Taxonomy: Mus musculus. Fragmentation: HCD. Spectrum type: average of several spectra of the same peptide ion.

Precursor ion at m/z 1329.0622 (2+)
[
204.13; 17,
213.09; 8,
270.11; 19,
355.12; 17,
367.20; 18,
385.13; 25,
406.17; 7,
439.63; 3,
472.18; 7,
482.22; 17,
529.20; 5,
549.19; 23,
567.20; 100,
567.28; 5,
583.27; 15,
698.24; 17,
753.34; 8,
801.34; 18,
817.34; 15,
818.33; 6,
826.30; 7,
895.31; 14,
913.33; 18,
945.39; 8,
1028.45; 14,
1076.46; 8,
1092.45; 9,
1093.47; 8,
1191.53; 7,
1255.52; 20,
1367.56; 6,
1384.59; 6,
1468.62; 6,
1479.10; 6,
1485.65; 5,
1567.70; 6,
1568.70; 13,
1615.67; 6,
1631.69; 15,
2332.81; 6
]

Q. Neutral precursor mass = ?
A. 2656.110 Da, i.e. (m/z − 1.00728) × 2.

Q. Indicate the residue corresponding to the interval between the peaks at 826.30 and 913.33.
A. Here the gap is 87.03, a match for serine (S) with its residue mass of 87.03.

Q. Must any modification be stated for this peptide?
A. Yes, the peptide bears cyclisation to pyroglutamate on Q1 and oxidation on M18.

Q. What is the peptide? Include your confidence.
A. Q(pyro)ADGPDMQSLFTQYFQSM(ox)TDYGK
P(correct): 0.99

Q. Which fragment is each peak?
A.
204.13  y2
367.20  y3
482.22  y4
583.27  y5
817.34  y7
945.39  y8
1092.45  y9
1255.52  y10
1631.69  y13
355.12  b4
567.20  b6
698.24  b7
826.30  b8
913.33  b9
753.34  y7-CH4SO
1028.45  y9-CH4SO
1191.53  y10-CH4SO
1567.70  y13-CH4SO
549.19  b6-H2O
895.31  b9-H2O
1384.59  b13-H2O
270.11  a3
213.09  internal-PD
385.13  internal-DGPD
472.18  internal-PDMQ
818.33  y7 13C
1093.47  y9 13C

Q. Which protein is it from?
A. Apolipoprotein A-II (Apoa2, P09813), residues 24 to 46.